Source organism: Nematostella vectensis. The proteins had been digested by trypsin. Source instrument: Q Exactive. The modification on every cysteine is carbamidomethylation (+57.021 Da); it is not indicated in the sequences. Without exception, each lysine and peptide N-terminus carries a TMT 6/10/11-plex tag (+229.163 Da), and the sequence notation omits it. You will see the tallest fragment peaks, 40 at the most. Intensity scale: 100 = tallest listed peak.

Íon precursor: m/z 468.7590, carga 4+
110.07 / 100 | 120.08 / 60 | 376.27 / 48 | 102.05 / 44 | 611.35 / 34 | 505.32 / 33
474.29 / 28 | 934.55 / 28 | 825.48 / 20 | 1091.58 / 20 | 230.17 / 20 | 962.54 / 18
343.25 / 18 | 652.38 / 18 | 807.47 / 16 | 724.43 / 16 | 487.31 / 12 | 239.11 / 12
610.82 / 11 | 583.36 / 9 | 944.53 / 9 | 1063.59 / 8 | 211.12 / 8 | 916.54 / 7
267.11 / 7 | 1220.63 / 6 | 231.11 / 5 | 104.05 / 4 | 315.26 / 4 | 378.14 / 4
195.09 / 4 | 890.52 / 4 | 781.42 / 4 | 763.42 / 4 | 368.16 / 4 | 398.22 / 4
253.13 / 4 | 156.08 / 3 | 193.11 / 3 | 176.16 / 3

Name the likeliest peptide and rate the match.
1) LMHITHEEFEK (confidence 99%)

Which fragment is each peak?
102.05 immonium E, 104.05 immonium M, 110.07 immonium H, 120.08 immonium F, 211.12 internal TH-CO, 230.17 whole tag, 239.11 internal TH, 267.11 internal HE, 315.26 a1, 343.25 b1, 368.16 internal THE, 376.27 y1, 474.29 b2, 487.31 y2-H2O, 505.32 y2, 583.36 a3, 610.82 b8^2+, 611.35 b3, 652.38 y3, 724.43 b4, 763.42 y4-H2O, 781.42 y4, 807.47 b5-H2O, 825.48 b5, 934.55 a6, 944.53 b6-H2O, 962.54 b6, 1063.59 a7, 1091.58 b7, 1220.63 b8

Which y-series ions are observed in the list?
y1, y2, y3 and y4.

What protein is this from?
Dynein heavy chain, cytoplasmic (NEMVEDRAFT_v1g241316, A7RXA1), residues 403 to 413.